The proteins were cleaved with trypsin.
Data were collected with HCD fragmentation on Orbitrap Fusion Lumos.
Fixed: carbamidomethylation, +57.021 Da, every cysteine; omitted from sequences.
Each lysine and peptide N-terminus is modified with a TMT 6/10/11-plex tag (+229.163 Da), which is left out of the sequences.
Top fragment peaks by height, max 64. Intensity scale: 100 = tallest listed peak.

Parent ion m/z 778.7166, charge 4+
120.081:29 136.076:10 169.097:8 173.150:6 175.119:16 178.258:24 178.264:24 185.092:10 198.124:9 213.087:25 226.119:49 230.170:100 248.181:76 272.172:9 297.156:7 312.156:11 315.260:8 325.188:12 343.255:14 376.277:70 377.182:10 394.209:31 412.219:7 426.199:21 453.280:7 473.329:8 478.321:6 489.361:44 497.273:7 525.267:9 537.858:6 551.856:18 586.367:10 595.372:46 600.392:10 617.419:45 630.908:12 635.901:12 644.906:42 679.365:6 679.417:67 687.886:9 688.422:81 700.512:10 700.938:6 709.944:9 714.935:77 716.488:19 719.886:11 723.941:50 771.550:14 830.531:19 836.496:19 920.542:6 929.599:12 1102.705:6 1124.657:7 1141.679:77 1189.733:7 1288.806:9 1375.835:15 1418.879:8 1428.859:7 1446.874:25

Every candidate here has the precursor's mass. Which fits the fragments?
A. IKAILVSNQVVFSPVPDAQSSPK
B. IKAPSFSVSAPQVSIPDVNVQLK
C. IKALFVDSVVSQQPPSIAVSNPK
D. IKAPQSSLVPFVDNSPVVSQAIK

Result: B, IKAPSFSVSAPQVSIPDVNVQLK. b and y ions with a match: 6 for A, 22 for B, 6 for C and 5 for D.

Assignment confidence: 0.99
Explained peaks: imm F 120.081 | AP internal 169.097 | PS internal 185.092 | PQ-CO internal 198.124 | PD internal 213.087 | PQ internal 226.119 | cleaved tag 230.170 | APQ internal 297.156 | PDV internal 312.156 | a1 315.260 | PQV internal 325.188 | b1 343.255 | y1 376.277 | PQVS internal 412.219 | PDVN internal 426.199 | b5(2+) 478.321 | y2 489.361 | PDVNV internal 525.267 | b6(2+) 551.856 | b7-H2O(2+) 586.367 | b7(2+) 595.372 | y3-NH3 600.392 | y3 617.419 | b8-H2O(2+) 635.901 | b8(2+) 644.906 | b9-H2O(2+) 679.417 | b9(2+) 688.422 | b2 700.512 | b10-H2O(2+) 714.935 | y4 716.488 | b10(2+) 723.941 | b3 771.550 | y5 830.531 | b12(2+) 836.496 | b14-H2O(2+) 920.542 | y6 929.599 | b6 1102.705 | y8-NH3 1124.657 | y8 1141.679 | b7 1189.733 | b8 1288.806 | b9 1375.835 | a10 1418.879 | b10-H2O 1428.859 | b10 1446.874